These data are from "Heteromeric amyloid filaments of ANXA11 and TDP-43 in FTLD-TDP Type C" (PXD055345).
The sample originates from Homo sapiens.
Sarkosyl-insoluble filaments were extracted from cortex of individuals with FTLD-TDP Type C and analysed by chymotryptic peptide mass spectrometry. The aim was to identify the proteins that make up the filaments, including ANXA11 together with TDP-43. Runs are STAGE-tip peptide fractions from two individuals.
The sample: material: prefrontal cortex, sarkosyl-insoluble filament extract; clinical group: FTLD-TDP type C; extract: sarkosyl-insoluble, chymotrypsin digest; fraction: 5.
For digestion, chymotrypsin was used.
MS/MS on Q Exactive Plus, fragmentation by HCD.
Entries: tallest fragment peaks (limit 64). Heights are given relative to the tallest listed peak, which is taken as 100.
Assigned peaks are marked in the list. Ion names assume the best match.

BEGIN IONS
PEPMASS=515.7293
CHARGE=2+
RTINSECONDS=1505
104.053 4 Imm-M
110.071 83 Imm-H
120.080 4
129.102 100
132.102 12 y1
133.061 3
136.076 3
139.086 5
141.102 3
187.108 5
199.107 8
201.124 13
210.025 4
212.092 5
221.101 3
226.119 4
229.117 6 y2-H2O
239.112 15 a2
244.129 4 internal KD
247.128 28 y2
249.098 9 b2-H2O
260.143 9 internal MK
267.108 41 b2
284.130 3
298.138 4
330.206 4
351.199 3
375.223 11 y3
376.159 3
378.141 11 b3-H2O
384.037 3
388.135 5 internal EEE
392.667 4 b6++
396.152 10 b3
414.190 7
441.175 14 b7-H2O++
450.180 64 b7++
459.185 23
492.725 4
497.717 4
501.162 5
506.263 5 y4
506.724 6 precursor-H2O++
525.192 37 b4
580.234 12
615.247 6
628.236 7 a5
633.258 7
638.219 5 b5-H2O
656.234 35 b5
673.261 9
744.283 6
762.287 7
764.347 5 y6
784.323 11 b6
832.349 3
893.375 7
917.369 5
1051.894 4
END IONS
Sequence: HEEEMKDL
Match probability: 0.99
Formula: C42H67N11O17S
Error: +0.3 ppm
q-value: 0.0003
Protein match: Keratin, type I cytoskeletal 10 (KRT10, P13645)
Position in protein: 287-294
Order not shown by the fragments: H1-E2